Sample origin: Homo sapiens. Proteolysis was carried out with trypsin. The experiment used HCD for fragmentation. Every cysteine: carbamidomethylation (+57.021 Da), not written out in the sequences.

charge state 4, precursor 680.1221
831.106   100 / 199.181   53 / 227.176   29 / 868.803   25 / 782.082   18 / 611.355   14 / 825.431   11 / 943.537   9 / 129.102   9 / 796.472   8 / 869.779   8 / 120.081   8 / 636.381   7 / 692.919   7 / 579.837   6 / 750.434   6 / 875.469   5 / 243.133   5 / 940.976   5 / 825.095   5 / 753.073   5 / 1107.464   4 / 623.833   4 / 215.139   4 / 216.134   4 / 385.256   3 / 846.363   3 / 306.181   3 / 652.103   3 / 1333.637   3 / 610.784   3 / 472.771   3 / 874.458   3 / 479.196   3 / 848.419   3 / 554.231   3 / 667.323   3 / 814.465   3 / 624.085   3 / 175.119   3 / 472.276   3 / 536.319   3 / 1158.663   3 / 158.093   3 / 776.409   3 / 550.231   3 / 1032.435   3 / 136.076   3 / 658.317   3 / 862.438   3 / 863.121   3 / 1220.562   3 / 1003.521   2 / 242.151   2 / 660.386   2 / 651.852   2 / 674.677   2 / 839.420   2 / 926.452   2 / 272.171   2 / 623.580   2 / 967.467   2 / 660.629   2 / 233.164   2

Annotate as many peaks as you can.
F immonium	120.08
y1-NH3	158.09
y1	175.12
a2	199.18
EL-CO internal	215.14
SK internal	216.13
b2	227.18
EL internal	243.13
y2	272.17
y5++	306.18
y3	385.26
y8++	472.28
y9++	536.32
y10++	579.84
y5	611.36
y21++++	623.58
y21++++ 13C	623.83
y21++++ 13C2	624.09
y11++	636.38
y22++++	651.85
y22++++ 13C	652.10
b11-H2O++	658.32
b11++	667.32
y12++	692.92
y13++	750.43
y19+++	753.07
y20+++	782.08
y7	796.47
y14++	814.47
y21+++	831.11
y22+++	868.80
y8	943.54
y10	1158.66
b11	1333.64

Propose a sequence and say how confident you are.
ILFSSREEQQDILSKFGKPELPR - 99%